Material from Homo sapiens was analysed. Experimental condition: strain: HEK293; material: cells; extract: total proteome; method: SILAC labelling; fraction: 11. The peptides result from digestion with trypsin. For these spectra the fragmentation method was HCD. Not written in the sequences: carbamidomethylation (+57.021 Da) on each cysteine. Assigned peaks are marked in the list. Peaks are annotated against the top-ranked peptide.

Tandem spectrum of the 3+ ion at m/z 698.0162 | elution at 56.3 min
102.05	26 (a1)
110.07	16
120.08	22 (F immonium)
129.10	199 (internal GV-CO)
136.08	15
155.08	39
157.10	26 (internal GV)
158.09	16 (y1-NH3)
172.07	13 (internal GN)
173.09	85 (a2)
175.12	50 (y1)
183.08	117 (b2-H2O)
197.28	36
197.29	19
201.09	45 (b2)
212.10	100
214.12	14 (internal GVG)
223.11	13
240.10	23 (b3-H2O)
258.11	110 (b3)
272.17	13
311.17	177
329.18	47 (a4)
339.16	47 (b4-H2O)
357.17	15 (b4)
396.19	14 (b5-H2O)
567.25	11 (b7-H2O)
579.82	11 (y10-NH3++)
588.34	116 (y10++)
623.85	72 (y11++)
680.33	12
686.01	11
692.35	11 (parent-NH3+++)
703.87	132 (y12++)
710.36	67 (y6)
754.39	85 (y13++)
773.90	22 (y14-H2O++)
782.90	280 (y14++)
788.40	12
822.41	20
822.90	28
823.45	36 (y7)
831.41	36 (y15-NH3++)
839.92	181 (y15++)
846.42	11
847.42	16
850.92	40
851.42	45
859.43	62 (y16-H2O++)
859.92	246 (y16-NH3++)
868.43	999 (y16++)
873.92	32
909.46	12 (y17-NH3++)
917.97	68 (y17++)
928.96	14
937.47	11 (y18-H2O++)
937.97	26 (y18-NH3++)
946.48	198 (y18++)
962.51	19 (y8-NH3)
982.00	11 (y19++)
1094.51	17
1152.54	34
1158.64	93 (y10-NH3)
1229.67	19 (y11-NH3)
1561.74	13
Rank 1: EAGVGNGTCAPVRLPFSGFR
Posterior probability: 99%
Alternatives: n/a
PTMs: only the fixed ones | Share of listed intensity explained: 83% | Bond coverage: 13 of 19 | Taxon: Homo sapiens | Measured neutral mass: 2091.027 Da